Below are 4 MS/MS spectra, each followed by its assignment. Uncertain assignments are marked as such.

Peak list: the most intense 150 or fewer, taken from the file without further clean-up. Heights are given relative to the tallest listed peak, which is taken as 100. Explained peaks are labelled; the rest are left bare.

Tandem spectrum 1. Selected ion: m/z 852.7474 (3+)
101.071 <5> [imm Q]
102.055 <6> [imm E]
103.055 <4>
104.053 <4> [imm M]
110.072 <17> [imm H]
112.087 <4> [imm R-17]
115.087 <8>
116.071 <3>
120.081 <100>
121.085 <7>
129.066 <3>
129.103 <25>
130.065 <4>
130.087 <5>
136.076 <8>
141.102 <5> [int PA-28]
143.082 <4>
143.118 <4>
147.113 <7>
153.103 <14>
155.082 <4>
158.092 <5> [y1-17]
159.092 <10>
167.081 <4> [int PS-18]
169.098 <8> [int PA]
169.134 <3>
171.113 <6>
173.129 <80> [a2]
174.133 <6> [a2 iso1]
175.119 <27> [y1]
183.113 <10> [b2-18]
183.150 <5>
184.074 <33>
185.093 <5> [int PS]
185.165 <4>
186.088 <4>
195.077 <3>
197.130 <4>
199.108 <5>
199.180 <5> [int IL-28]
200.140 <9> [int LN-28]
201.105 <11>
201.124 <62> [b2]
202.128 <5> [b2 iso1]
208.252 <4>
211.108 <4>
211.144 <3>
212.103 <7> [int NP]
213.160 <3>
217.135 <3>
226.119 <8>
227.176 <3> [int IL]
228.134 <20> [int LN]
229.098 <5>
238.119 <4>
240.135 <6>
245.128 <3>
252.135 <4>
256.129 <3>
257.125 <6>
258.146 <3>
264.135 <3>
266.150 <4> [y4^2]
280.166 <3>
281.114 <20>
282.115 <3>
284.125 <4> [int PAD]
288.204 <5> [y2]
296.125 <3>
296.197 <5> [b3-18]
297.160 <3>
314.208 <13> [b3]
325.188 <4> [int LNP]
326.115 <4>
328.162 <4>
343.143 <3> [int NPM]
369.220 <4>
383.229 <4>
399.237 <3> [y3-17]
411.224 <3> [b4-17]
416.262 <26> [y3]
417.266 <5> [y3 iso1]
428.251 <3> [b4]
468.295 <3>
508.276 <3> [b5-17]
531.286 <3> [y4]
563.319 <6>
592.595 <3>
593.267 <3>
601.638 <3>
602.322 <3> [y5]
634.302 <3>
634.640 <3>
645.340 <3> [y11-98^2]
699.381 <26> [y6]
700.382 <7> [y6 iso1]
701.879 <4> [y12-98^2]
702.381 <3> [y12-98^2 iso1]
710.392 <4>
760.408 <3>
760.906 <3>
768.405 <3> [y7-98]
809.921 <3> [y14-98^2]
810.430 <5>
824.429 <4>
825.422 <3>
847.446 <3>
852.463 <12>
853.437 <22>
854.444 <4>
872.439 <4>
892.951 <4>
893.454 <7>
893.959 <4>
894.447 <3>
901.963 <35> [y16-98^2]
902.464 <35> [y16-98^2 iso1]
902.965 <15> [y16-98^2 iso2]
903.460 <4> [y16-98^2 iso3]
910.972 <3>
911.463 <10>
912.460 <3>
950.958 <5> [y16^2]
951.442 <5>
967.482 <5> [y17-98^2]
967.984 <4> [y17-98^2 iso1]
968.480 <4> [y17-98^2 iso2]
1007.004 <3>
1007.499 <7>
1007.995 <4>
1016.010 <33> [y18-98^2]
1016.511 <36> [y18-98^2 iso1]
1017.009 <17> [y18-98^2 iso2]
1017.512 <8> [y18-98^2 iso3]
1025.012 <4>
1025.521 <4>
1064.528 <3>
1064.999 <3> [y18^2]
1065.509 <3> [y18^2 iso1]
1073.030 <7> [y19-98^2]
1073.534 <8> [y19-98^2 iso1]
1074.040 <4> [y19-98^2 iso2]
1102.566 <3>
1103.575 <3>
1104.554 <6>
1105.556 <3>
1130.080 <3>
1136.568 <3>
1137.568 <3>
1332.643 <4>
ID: SILNPMPSSEIHREVS(+79.97)PADQLR (0.99)
Molecular formula: C105H175N32O38PS
From protein: GATA-type transcription factor sre (sre, Q1K8E7)
Taxon: Neurospora crassa

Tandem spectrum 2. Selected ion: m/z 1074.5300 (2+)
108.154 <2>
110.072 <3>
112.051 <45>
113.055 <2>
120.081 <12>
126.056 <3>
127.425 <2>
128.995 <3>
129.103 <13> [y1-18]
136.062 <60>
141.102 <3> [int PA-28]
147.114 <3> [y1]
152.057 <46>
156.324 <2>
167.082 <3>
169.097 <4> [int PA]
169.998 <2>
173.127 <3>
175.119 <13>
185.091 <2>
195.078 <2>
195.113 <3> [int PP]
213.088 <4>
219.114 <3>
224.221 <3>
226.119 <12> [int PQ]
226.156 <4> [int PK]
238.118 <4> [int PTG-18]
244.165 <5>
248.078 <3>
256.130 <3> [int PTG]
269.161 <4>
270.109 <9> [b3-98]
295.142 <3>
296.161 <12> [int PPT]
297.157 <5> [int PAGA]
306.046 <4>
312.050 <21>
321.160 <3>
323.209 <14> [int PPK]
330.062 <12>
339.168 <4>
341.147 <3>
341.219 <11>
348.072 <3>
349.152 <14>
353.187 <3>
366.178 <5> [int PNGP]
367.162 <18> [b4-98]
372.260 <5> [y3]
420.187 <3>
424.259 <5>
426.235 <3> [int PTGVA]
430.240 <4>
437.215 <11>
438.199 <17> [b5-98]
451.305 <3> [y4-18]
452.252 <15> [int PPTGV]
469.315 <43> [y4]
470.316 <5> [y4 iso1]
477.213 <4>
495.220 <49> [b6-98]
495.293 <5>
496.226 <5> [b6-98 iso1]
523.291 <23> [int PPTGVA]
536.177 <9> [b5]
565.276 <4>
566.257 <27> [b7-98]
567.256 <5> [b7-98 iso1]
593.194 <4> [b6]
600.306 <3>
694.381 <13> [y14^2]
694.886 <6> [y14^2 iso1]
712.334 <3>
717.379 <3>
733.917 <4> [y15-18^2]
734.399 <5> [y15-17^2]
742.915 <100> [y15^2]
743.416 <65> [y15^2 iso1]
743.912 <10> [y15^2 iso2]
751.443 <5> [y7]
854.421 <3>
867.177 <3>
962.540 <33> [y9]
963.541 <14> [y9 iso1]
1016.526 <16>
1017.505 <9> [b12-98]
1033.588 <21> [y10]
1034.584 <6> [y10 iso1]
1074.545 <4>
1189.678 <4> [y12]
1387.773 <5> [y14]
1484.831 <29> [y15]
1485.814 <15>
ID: (+42.01)-SAS(+79.97)PAGAPPTGVAPNGPQPPKK (0.50) / (+42.01)-S(+79.97)ASPAGAPPTGVAPNGPQPPKK (0.45)
From protein: Uncharacterized protein (NCU04363, Q7RWR7)
Taxon: Neurospora crassa

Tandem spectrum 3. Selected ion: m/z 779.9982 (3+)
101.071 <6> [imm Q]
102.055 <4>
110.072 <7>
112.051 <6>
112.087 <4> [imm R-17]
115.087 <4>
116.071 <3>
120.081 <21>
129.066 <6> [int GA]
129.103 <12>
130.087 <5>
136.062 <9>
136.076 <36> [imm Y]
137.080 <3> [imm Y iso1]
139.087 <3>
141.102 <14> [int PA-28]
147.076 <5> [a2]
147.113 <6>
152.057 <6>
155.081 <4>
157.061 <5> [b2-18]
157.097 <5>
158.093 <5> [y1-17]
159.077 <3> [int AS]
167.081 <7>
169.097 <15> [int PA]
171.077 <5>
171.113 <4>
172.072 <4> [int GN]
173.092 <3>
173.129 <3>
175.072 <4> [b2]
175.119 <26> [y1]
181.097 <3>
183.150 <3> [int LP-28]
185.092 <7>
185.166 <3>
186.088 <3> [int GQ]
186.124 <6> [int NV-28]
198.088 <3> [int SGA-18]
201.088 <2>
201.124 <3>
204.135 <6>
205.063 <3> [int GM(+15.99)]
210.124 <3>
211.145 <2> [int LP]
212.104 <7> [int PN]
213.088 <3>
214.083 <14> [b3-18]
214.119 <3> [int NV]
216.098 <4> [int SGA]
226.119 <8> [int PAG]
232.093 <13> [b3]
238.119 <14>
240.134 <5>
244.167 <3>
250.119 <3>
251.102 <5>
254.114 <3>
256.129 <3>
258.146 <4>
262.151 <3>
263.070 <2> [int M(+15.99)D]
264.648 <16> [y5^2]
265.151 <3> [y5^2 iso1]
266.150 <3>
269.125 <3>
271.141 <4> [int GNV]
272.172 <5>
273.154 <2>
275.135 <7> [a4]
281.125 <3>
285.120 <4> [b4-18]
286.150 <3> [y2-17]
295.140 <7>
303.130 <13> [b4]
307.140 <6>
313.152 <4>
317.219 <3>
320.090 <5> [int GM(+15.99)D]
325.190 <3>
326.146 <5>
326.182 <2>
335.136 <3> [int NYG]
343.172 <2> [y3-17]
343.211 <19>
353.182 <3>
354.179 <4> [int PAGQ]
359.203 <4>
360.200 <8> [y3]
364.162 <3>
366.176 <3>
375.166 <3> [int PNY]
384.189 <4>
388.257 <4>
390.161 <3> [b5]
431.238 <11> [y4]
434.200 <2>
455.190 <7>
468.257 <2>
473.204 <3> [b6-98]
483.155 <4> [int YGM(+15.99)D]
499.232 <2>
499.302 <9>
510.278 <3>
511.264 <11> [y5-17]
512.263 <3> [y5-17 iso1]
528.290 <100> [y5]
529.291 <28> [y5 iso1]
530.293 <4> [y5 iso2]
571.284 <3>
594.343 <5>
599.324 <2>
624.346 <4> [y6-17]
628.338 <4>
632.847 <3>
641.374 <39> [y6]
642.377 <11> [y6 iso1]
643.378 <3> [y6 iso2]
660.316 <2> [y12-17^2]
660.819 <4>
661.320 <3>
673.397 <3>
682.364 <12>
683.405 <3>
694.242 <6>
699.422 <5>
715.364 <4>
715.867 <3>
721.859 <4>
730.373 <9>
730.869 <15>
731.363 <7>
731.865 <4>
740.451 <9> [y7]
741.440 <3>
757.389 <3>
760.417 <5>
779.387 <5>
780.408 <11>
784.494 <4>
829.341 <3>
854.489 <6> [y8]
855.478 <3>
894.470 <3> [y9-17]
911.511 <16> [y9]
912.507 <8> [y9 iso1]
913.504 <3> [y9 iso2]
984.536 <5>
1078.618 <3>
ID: SSGAST(+79.97)PNYGM(+15.99)DYGNVLPAGQR (0.55) / SSGASTPNYGM(+15.99)DY(+79.97)GNVLPAGQR (0.20) / SSGASTPNY(+79.97)GM(+15.99)DYGNVLPAGQR (0.10) / SSGAS(+79.97)TPNYGM(+15.99)DYGNVLPAGQR (0.10)
From protein: 1,3-beta-glucan synthase (do, Q7S0A7)
Taxon: Neurospora crassa

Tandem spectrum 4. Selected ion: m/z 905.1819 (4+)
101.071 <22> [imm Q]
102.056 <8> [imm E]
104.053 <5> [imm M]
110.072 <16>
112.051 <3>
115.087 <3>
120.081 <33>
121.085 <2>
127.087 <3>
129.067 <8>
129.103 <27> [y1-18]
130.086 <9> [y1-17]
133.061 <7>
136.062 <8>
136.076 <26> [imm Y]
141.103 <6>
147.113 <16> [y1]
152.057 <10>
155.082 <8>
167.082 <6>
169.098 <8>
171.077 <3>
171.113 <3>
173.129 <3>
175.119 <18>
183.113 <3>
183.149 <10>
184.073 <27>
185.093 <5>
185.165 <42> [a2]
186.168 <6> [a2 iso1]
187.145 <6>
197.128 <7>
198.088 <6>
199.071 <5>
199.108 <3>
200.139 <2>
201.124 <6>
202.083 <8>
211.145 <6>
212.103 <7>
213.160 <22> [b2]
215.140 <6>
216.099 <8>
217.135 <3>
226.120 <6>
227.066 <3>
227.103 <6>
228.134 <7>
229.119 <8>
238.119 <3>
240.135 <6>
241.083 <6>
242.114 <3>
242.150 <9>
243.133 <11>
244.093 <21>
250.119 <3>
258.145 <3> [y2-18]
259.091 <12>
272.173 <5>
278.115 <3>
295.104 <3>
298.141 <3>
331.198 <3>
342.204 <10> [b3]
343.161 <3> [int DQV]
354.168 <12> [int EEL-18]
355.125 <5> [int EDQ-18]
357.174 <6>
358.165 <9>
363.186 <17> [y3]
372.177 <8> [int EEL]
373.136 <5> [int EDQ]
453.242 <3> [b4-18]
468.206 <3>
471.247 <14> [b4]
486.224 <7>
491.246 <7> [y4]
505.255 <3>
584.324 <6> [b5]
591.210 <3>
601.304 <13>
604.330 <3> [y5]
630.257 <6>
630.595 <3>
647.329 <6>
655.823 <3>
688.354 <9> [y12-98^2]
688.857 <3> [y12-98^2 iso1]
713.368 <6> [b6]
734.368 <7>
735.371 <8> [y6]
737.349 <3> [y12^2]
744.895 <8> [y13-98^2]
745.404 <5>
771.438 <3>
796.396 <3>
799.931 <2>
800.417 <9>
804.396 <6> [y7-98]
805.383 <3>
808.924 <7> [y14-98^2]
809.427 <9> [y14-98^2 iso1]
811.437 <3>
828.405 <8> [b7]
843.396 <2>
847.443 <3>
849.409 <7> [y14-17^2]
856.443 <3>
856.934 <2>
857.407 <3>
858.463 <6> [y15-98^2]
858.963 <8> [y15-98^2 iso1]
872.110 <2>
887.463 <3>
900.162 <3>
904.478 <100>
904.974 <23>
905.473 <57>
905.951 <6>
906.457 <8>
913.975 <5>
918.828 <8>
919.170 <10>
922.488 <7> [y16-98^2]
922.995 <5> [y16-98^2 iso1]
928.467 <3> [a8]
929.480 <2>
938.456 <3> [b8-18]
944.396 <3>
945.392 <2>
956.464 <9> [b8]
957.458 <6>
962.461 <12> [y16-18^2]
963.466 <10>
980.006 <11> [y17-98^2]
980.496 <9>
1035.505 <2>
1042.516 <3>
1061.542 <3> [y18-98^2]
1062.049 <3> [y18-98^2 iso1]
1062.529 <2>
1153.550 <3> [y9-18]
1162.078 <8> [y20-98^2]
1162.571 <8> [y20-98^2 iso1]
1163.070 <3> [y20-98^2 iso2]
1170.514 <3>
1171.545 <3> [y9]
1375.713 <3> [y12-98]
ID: LVEELEDQLQSNYDQVQITSNRLS(+79.97)MLQSEK (0.75) / LVEELEDQLQSNYDQVQIT(+79.97)SNRLSMLQSEK (0.20) / LVEELEDQLQSNYDQVQITS(+79.97)NRLSMLQSEK (0.05)
From protein: Kinesin (NCU06832, V5IR03)
Taxon: Neurospora crassa

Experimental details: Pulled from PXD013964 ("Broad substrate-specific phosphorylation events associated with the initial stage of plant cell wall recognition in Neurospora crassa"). Organism of origin: Neurospora crassa. Experimental condition: strain: FGSC 2489; genotype: wild type; medium: Vogel's salts, pre-grown on 2% sucrose; treatment: D-galacturonic acid + L-rhamnose; dose: 1 mM each; time: 2 minute; extract: IMAC phosphopeptide enrichment. The sample was digested using trypsin. Data acquired on Q Exactive.